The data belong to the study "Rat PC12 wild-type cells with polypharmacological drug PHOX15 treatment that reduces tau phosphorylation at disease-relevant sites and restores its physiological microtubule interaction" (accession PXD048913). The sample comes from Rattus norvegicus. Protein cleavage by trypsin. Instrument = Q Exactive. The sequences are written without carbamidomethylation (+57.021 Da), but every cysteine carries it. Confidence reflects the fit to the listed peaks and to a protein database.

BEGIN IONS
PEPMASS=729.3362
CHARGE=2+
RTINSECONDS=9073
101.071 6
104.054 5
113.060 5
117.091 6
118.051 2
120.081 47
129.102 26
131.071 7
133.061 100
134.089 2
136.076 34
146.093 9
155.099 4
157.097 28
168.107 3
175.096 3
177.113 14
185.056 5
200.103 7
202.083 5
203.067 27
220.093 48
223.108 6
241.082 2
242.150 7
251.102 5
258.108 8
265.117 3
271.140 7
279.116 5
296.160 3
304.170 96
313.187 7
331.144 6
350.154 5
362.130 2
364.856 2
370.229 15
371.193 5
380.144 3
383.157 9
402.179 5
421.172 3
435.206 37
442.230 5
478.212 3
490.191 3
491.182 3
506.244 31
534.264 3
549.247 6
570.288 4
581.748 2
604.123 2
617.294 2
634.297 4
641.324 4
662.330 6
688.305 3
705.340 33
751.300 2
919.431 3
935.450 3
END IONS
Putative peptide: [Carbamyl]-LFMAQALQEYSN (good, 90%)
Intensity explained: 70%; Observed mass: 1456.658 Da; Residues whose order the peaks leave open: F2-M3, L7-E9
Fragment assignments: y1 (133.06), y2 (220.09), y3 (383.16), b1 (157.10), b3 (435.21), b4 (506.24), b5 (634.30), b6 (705.34), y2-H2O (202.08), y2-NH3 (203.07), a1 (129.10), internal AQ (200.10), internal YS-CO (223.11), internal LQ (242.15), internal YS (251.10), internal QE (258.11), internal AQA (271.14), internal FM (279.12), internal QAL (313.19), internal MAQ (331.14), internal FMA (350.15), internal LQE (371.19), internal EYS (380.14), internal MAQA (402.18), internal QEY (421.17), internal ALQE (442.23), internal FMAQ (478.21), imm Q (101.07), imm M (104.05), imm F (120.08), imm Y (136.08)